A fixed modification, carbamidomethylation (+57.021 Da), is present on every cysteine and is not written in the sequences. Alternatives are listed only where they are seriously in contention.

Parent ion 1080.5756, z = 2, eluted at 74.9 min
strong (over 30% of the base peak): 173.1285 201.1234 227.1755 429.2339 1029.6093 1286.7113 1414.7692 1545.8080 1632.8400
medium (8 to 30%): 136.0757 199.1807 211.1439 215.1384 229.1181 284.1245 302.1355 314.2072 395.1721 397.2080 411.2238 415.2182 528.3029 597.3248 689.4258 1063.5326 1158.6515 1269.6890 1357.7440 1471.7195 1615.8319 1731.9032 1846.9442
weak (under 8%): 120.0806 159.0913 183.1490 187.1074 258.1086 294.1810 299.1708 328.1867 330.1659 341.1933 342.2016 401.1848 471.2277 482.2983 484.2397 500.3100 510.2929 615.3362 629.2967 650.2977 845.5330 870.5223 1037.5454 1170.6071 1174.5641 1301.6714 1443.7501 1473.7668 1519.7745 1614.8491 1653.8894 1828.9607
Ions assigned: 120.08 [immonium F], 173.13 [a2], 183.15 [PL-CO internal], 187.11 [VS internal], 201.12 [b2], 211.14 [PL internal], 227.18 [y2-H2O], 229.12 [LD internal], 258.11 [QE internal], 284.12 [DVS-H2O internal], 302.14 [DVS internal], 314.21 [b3], 328.19 [LDV internal], 341.19 [PSR internal], 342.20 [ILD internal], 411.22 [b4-H2O], 415.22 [LDVS internal], 429.23 [b4], 500.31 [a5], 510.29 [b5-H2O], 528.30 [b5], 597.32 [b6-H2O], 615.34 [b6], 689.43 [y6], 1029.61 [y9], 1158.65 [y10], 1269.69 [y11-NH3], 1286.71 [y11], 1357.74 [y12], 1414.77 [y13], 1471.72 [b14], 1545.81 [y14], 1632.84 [y15], 1731.90 [y16], 1846.94 [y17]
Peptide: SILDVSMGAQEPSRPLFSLI
Reliability: firm
Error: +3.2 ppm; Intensity explained: 80%; Organism: Homo sapiens; Precursor neutral mass: 2159.137 Da; Stretches of unproven order: S1-I2, P12-R14, P15-I20

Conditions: Organism: Homo sapiens. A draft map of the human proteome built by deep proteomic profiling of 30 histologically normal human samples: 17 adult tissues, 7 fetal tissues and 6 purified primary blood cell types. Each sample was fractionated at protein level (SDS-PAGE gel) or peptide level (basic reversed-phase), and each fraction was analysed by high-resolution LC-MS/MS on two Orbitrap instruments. Sample conditions: clinical group: histologically normal; time: adult; material: monocytes; extract: basic reversed-phase peptide fractionation; method: basic reversed-phase fractionation, LTQ Orbitrap Elite; fraction: 05. Fragmented using HCD.